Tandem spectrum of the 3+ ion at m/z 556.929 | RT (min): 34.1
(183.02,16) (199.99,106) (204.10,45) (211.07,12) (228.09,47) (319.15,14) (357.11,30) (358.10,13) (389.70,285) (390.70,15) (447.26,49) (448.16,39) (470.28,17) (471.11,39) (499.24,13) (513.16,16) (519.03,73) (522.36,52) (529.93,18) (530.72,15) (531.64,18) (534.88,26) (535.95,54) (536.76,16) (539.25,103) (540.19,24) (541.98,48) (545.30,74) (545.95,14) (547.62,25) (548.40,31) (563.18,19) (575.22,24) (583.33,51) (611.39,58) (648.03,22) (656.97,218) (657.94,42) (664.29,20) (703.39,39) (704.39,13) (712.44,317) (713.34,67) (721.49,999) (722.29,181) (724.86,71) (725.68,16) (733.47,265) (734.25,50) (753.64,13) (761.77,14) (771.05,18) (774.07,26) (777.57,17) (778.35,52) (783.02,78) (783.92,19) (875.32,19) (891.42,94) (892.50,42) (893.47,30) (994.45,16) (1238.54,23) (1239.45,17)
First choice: NIEFSGKDSKDEDGK, 99%
Chemical formula: C69H109N19O29
Calculated mass: 1667.7639 Da
Matched intensity: 64%
Bond coverage: 8 of 14
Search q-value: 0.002
Observed mass: 1667.765 Da
Order not shown by the fragments: S5-K7, S9-D11, E12-D13, G14-K15
Marked peaks:
y2 204.10
y7 778.35
y7++ 389.70
y8++ 447.26
y11++ 583.33
y12++ 656.97
y13++ 721.49
y14+++ 519.03
b2 228.09
b3 357.11
b8 891.42
b11++ 611.39
b13++ 733.47
y13-H2O++ 712.44
a2 199.99
b8 isotope 892.50

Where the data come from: Enzyme: trypsin. Fragmentation | CID. Fragment m/z values are accurate only to about 0.5.